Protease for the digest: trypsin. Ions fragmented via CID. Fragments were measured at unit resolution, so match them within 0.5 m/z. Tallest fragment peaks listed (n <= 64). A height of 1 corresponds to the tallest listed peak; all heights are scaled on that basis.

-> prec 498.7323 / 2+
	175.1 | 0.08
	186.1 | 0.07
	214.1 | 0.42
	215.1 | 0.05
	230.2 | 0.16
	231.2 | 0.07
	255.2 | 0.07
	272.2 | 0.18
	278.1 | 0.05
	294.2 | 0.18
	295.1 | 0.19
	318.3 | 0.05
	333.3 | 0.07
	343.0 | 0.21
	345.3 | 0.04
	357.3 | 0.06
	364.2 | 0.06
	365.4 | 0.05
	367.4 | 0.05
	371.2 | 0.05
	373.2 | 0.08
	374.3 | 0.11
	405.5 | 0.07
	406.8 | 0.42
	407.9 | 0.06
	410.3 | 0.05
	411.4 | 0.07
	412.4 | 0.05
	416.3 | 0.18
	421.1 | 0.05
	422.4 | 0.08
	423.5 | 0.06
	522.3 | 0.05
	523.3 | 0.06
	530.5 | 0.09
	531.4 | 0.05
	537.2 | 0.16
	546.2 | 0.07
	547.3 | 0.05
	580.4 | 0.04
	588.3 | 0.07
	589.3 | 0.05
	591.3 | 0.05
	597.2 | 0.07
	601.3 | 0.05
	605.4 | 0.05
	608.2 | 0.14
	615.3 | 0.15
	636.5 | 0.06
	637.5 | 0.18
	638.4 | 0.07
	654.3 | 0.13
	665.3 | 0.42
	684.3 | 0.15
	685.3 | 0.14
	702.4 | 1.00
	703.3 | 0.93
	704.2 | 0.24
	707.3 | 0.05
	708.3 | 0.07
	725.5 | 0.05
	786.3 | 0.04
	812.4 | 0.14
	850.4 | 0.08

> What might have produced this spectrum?
- FM[Oxidation]SNTGAPR	0.99

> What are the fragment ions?
175.1  y1
272.2  y2
615.3  y6
702.4  y7
295.1  b2
597.2  b5
654.3  b6
255.2  y2-NH3
684.3  y7-H2O
416.3  y8-H2O++
364.2  b3-H2O
707.3  b7-H2O
708.3  b7-NH3

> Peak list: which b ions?
b2, b5 and b6.

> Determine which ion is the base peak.
Peak at m/z 702.4, assigned y7: the last 7 residues (SNTGAPR), charge 1+.

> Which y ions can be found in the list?
y1, y2, y6 and y7.